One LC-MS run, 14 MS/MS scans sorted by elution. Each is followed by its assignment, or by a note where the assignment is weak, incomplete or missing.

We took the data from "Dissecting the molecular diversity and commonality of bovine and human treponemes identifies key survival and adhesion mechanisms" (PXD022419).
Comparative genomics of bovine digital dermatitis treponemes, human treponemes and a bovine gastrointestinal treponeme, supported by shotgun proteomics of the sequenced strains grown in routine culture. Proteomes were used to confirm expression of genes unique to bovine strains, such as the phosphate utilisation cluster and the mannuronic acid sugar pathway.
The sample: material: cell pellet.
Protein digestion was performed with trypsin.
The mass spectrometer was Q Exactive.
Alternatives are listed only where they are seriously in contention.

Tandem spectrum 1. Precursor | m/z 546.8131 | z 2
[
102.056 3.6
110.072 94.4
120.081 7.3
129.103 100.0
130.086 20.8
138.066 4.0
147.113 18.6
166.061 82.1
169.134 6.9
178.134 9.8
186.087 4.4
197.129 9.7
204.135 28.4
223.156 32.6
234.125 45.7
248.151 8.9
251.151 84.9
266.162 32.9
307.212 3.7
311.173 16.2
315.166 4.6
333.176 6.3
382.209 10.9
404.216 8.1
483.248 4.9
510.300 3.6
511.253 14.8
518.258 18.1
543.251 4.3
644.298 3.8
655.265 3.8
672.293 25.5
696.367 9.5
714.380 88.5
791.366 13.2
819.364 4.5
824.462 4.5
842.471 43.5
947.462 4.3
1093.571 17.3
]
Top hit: IHKPVNAEGK
Match probability: 99%
Modified residues: none
Precursor mass error: +2.7 ppm
Precursor neutral mass: 1091.612 Da
What each peak is: 102.056 is E immonium, 110.072 is H immonium, 129.103 is y1-H2O, 130.086 is y1-NH3, 147.113 is y1, 169.134 is internal-PV-CO, 186.087 is internal-NA, 197.129 is internal-PV, 204.135 is y2, 223.156 is a2, 251.151 is b2, 266.162 is internal-HK, 311.173 is internal-PVN, 315.166 is y3-H2O, 333.176 is y3, 382.209 is internal-PVNA, 404.216 is y4, 511.253 is internal-PVNAE, 518.258 is y5, 696.367 is y7-H2O, 714.380 is y7, 824.462 is y8-H2O, 842.471 is y8

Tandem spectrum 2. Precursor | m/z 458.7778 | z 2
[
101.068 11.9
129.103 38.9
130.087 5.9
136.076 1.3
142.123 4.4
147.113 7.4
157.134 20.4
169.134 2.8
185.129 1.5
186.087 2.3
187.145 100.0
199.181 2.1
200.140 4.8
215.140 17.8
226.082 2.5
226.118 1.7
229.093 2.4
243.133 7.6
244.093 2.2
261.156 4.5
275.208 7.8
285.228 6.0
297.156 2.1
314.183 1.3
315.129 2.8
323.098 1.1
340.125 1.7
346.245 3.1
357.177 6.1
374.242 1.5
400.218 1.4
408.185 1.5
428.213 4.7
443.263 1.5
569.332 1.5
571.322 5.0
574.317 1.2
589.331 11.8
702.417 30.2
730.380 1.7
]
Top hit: TLLENAKK
Match probability: 98%
Modified residues: none
Precursor mass error: +2.3 ppm
Precursor neutral mass: 915.541 Da
What each peak is: 129.103 is y1-H2O, 130.087 is y1-NH3, 147.113 is y1, 186.087 is internal-NA, 187.145 is a2, 200.140 is internal-AK, 215.140 is b2, 226.082 is internal-EN-H2O, 243.133 is internal-LE, 244.093 is internal-EN, 275.208 is y2, 314.183 is internal-NAK, 315.129 is internal-ENA, 346.245 is y3, 357.177 is internal-LEN, 428.213 is internal-LENA, 443.263 is y4-NH3, 571.322 is y5-H2O, 589.331 is y5, 702.417 is y6

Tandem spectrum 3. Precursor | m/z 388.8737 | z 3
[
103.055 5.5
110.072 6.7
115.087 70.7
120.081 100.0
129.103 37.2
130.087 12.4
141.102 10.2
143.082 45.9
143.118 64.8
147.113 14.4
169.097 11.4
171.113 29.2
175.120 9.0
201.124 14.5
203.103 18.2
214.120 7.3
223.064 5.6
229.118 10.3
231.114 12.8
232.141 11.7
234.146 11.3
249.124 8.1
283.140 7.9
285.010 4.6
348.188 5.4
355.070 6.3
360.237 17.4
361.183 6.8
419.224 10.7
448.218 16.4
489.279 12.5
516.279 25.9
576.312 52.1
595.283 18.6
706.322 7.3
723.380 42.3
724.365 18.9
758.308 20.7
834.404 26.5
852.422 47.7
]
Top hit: AAAVEFSEGRK
Match probability: 99%
Modified residues: none
Precursor mass error: +5.0 ppm
Precursor neutral mass: 1163.599 Da
What each peak is: 115.087 is a2, 120.081 is F immonium, 129.103 is y1-H2O, 130.087 is y1-NH3, 143.082 is b2, 143.118 is internal-AV-CO, 147.113 is y1, 171.113 is internal-AV, 201.124 is internal-VE-CO, 214.120 is b3, 229.118 is internal-VE, 360.237 is y3, 489.279 is y4, 576.312 is y5, 723.380 is y6, 852.422 is y7

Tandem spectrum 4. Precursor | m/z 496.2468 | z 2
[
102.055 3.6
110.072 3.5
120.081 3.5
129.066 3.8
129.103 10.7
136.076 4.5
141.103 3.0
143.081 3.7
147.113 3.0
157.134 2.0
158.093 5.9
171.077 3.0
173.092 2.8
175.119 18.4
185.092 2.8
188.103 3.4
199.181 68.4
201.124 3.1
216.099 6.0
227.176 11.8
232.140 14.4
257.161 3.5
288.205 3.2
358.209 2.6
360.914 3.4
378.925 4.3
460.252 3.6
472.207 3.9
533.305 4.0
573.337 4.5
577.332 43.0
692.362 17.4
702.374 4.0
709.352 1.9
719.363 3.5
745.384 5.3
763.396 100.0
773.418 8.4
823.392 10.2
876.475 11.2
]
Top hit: APNEYELR
Match probability: 90%
Modified residues: none
Precursor mass error: +2.0 ppm
Precursor neutral mass: 990.479 Da
What each peak is: 102.055 is E immonium, 136.076 is Y immonium, 141.103 is a2, 158.093 is y1-NH3, 175.119 is y1, 288.205 is y2, 709.352 is y5, 823.392 is y6
Likely also present: NTAEIIDGR (2+), giving 216.099 is b2, 232.140 is y2, 460.252 is y4, 573.337 is y5, 702.374 is y6, 773.418 is y7

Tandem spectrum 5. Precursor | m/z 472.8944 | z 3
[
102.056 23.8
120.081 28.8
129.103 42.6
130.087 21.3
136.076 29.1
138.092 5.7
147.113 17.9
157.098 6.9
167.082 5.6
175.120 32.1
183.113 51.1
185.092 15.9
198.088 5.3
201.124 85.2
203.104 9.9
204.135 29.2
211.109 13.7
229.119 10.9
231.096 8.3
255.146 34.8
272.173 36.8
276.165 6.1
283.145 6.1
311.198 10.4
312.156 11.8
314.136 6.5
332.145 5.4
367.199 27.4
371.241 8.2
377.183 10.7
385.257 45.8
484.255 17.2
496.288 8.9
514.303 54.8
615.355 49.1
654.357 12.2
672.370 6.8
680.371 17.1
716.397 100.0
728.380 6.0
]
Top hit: KNLTSDDEFYGK
Match probability: 90%
Modified residues: none
Precursor mass error: +3.2 ppm
Precursor neutral mass: 1415.661 Da
What each peak is: 102.056 is E immonium, 120.081 is F immonium, 129.103 is y1-H2O, 130.087 is y1-NH3, 136.076 is Y immonium, 147.113 is y1, 204.135 is y2, 367.199 is y3

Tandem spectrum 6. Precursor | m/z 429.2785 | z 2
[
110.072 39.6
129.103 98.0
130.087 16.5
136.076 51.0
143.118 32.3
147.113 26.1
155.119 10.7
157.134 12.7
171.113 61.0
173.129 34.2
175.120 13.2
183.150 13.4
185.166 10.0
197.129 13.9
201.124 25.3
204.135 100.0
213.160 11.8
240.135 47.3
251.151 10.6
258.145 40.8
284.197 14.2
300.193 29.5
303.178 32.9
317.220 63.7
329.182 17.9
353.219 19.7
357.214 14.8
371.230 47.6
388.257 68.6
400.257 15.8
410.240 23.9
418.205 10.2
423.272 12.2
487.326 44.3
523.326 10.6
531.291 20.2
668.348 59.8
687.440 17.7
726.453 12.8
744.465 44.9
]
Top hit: LGSLVAIGK
Match probability: 99%
Modified residues: none
Precursor mass error: +4.9 ppm
Precursor neutral mass: 856.542 Da
What each peak is: 129.103 is y1-H2O, 130.087 is y1-NH3, 143.118 is a2, 147.113 is y1, 171.113 is b2, 173.129 is internal-SL-CO, 185.166 is internal-LV-CO, 201.124 is internal-SL, 204.135 is y2, 213.160 is internal-LV, 240.135 is b3-H2O, 258.145 is b3, 284.197 is internal-LVA, 300.193 is y3-NH3, 317.220 is y3, 353.219 is b4-H2O, 357.214 is internal-GSLV, 371.230 is b4, 388.257 is y4, 487.326 is y5, 523.326 is b6-H2O, 687.440 is y7, 726.453 is y8-H2O, 744.465 is y8

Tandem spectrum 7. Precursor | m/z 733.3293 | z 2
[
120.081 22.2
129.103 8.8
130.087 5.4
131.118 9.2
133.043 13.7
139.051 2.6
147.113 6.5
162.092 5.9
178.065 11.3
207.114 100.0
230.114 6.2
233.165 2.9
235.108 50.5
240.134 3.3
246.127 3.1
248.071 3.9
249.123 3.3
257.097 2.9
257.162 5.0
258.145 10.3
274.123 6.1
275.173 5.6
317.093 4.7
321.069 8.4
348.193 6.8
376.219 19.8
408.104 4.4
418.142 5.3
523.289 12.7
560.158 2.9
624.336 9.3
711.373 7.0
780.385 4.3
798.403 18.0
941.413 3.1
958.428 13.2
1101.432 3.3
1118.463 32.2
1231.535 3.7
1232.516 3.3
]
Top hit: SFIC(cam)C(cam)SSTFTQK
Match probability: 99%
Modified residues: carbamidomethylation on C4 and carbamidomethylation on C5
Precursor mass error: +4.3 ppm
Precursor neutral mass: 1464.644 Da
What each peak is: 120.081 is F immonium, 129.103 is y1-H2O, 130.087 is y1-NH3, 133.043 is C(cam) immonium, 147.113 is y1, 207.114 is a2, 230.114 is internal-TQ, 235.108 is b2, 246.127 is internal-IC(cam)-CO, 248.071 is internal-C(cam)S, 249.123 is internal-TF, 257.162 is y2-H2O, 258.145 is y2-NH3, 274.123 is internal-IC(cam), 275.173 is y2, 321.069 is internal-C(cam)C(cam), 348.193 is b3, 376.219 is y3, 408.104 is internal-C(cam)C(cam)S, 523.289 is y4, 624.336 is y5, 711.373 is y6, 780.385 is y7-H2O, 798.403 is y7, 941.413 is y8-NH3, 958.428 is y8, 1101.432 is y9-NH3, 1118.463 is y9

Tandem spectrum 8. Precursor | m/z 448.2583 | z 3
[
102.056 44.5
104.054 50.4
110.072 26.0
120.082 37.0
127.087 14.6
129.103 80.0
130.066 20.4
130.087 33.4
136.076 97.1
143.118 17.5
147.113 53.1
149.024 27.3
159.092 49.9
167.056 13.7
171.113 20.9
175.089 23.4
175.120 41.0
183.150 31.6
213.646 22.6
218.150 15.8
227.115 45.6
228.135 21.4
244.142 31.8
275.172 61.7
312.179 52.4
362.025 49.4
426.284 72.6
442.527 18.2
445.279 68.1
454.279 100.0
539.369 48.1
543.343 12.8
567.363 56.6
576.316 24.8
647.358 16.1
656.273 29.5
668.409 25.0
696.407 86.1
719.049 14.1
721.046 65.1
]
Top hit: SRPILEAMGIGAK
Match probability: 99%
Modified residues: none
Precursor mass error: +6.9 ppm
Precursor neutral mass: 1341.753 Da
What each peak is: 102.056 is E immonium, 104.054 is M immonium, 129.103 is y1-H2O, 130.087 is y1-NH3, 147.113 is y1, 218.150 is y2, 227.115 is b2-NH3, 228.135 is internal-GIG, 244.142 is b2, 275.172 is y3, 426.284 is a4, 445.279 is y5, 454.279 is b4, 539.369 is a5, 567.363 is b5, 576.316 is y6, 647.358 is y7, 668.409 is a6, 696.407 is b6

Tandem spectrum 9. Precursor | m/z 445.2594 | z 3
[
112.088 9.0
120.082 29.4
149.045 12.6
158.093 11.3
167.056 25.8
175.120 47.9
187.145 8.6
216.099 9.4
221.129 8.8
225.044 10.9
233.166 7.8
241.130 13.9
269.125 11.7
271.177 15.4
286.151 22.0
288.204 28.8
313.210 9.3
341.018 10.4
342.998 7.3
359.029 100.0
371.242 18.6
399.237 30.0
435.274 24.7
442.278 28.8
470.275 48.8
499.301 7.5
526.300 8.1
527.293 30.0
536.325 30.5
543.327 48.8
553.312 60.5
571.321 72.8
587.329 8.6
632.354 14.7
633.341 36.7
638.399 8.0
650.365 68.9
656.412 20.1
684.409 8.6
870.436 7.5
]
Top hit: REIATINTFLR
Match probability: 99%
Modified residues: none
Precursor mass error: +3.7 ppm
Precursor neutral mass: 1332.756 Da
What each peak is: 112.088 is R-NH3 immonium, 120.082 is F immonium, 158.093 is y1-NH3, 175.120 is y1, 216.099 is internal-NT, 269.125 is b2-NH3, 271.177 is y2-NH3, 286.151 is b2, 288.204 is y2, 371.242 is a3, 399.237 is b3, 435.274 is y3, 442.278 is a4, 470.275 is b4, 536.325 is y4, 543.327 is a5, 553.312 is b5-H2O, 571.321 is b5, 632.354 is y5-H2O, 633.341 is y5-NH3, 650.365 is y5, 656.412 is a6, 684.409 is b6

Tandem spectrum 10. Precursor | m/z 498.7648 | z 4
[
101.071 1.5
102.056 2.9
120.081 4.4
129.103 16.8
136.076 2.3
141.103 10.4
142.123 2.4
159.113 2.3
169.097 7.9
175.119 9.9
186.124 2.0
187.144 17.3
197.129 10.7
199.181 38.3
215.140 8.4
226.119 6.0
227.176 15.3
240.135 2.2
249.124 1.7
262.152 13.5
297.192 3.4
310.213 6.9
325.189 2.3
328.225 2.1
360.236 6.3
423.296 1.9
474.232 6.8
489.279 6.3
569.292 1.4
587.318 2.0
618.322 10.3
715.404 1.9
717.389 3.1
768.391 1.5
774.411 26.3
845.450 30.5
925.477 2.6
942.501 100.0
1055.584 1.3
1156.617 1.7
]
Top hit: EDIKTVSVEFEKIPDSR
Match probability: 90%
Modified residues: none
Precursor mass error: +4.5 ppm
Precursor neutral mass: 1991.030 Da
What each peak is: 102.056 is a1, 120.081 is F immonium, 175.119 is y1, 262.152 is y2, 474.232 is y4, 569.292 is b5-H2O, 587.318 is y5
Likely also present: IIITIPAGVEEGKR (3+), giving 227.176 is b2, 360.236 is y3, 489.279 is y4, 618.322 is y5, 717.389 is y6, 774.411 is y7, 845.450 is y8, 942.501 is y9, 1055.584 is y10

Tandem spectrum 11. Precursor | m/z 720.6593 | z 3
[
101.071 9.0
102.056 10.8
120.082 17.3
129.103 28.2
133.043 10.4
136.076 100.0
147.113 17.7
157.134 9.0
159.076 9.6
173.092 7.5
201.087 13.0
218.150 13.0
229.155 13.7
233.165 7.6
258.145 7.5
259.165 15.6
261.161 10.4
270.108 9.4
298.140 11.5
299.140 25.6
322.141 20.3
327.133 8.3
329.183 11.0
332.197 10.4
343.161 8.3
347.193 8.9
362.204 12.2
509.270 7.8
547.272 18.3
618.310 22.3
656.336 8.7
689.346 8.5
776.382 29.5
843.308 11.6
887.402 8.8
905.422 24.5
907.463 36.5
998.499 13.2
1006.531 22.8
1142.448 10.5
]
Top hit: YYGGC(cam)QNIDAIESAAAEEAK
Match probability: 99%
Modified residues: carbamidomethylation on C5
Precursor mass error: +3.9 ppm
Precursor neutral mass: 2158.956 Da
What each peak is: 101.071 is Q immonium, 102.056 is E immonium, 129.103 is y1-H2O, 133.043 is C(cam) immonium, 136.076 is Y immonium, 147.113 is y1, 159.076 is internal-SA, 173.092 is internal-AE-CO, 201.087 is internal-AE, 218.150 is y2, 299.140 is a2, 327.133 is b2, 329.183 is y3-H2O, 343.161 is internal-NID, 347.193 is y3, 547.272 is y5, 618.310 is y6, 689.346 is y7, 776.382 is y8, 843.308 is b7, 887.402 is y9-H2O, 905.422 is y9, 1142.448 is b10

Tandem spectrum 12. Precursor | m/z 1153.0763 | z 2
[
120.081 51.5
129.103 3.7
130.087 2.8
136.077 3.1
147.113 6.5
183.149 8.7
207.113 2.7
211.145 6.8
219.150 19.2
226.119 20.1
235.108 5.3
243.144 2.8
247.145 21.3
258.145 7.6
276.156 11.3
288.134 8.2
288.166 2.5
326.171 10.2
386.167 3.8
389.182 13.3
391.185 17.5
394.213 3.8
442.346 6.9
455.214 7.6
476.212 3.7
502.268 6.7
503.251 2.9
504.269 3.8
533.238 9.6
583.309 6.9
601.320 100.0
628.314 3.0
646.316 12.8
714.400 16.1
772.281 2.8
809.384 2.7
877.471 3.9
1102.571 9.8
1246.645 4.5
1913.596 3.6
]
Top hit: FVFSSSAAVYGSPQYLPIDEK
Match probability: 99%
Modified residues: none
Precursor mass error: +2.9 ppm
Precursor neutral mass: 2304.138 Da
What each peak is: 120.081 is F immonium, 129.103 is y1-H2O, 130.087 is y1-NH3, 136.077 is Y immonium, 147.113 is y1, 183.149 is internal-LP-CO, 207.113 is internal-FS-CO, 211.145 is internal-LP, 219.150 is a2, 226.119 is internal-PQ, 235.108 is internal-FS, 247.145 is b2, 258.145 is y2-H2O, 276.156 is y2, 326.171 is internal-PID, 389.182 is internal-PQY, 391.185 is y3, 394.213 is b3, 455.214 is internal-PIDE, 476.212 is internal-SPQY, 502.268 is internal-PQYL, 504.269 is y4, 583.309 is y5-H2O, 601.320 is y5, 714.400 is y6, 877.471 is y7, 1102.571 is y9, 1246.645 is y11

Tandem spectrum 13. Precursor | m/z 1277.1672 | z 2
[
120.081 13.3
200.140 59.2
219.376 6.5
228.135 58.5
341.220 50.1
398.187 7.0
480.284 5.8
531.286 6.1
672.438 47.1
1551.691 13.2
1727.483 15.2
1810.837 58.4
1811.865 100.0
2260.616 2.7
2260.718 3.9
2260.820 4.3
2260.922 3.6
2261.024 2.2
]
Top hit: NILVGFVPWNGYNYEDAILISR
Match probability: 60%
Precursor neutral mass: 2552.320 Da
What each peak is: 120.081 is F immonium, 200.140 is a2, 228.135 is b2, 341.220 is b3, 480.284 is b5-NH3, 672.438 is y6

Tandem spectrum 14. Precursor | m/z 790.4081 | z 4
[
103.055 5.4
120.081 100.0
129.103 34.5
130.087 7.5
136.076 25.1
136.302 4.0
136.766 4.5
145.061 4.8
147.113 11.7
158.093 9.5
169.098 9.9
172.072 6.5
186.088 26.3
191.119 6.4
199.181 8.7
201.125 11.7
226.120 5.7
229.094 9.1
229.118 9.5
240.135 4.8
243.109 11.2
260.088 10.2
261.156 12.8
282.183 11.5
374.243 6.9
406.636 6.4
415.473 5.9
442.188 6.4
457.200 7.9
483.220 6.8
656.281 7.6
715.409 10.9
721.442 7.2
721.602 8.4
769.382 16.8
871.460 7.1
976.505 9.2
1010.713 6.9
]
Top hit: SGDLDPAIIGFIMNEEKISADQVNNILNK
Match probability: 90%
Modified residues: none
Precursor mass error: +2.1 ppm
Precursor neutral mass: 3157.603 Da
What each peak is: 120.081 is F immonium, 129.103 is y1-H2O, 130.087 is y1-NH3, 145.061 is b2, 147.113 is y1, 169.098 is internal-PA, 201.125 is internal-IS, 229.094 is internal-NN, 229.118 is internal-DL, 260.088 is b3, 261.156 is y2, 282.183 is internal-PAI, 374.243 is y3, 715.409 is y6, 769.382 is b8